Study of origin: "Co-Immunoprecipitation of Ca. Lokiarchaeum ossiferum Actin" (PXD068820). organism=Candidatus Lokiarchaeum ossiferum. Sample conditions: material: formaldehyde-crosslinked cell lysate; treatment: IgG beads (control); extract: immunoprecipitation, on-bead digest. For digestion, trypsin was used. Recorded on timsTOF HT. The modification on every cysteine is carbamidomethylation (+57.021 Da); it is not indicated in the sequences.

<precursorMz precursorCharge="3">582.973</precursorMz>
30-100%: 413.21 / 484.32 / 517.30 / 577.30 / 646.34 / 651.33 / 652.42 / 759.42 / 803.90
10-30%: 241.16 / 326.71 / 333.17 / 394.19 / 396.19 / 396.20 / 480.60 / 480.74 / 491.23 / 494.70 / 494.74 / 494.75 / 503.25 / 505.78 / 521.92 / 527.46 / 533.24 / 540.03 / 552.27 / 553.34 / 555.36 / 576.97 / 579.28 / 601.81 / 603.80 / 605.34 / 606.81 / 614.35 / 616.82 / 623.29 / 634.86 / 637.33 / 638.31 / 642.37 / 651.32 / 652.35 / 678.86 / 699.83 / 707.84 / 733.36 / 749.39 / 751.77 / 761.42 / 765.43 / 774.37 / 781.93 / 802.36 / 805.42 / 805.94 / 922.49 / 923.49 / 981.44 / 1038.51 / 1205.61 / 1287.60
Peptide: HIYKPADYLEAIGEK
Conf.: high
PTMs: none; Share of listed intensity explained: 33%; Bonds covered: 8 of 14; Order not fixed by the main ion series: I2-K4, P5-D7, G13-K15
Labelled peaks:
m/z 759.42: y7
m/z 646.34: y6
m/z 413.21: b7 2+
m/z 651.33: b11 2+
m/z 577.30: precursor-NH3 3+
m/z 517.30: y5
m/z 333.17: y3
m/z 805.42: y14 2+
m/z 576.97: precursor-H2O 3+
m/z 1205.61: y11
m/z 922.49: y8
m/z 606.81: b10-H2O 2+
m/z 494.75: b8 2+
m/z 396.20: b3-H2O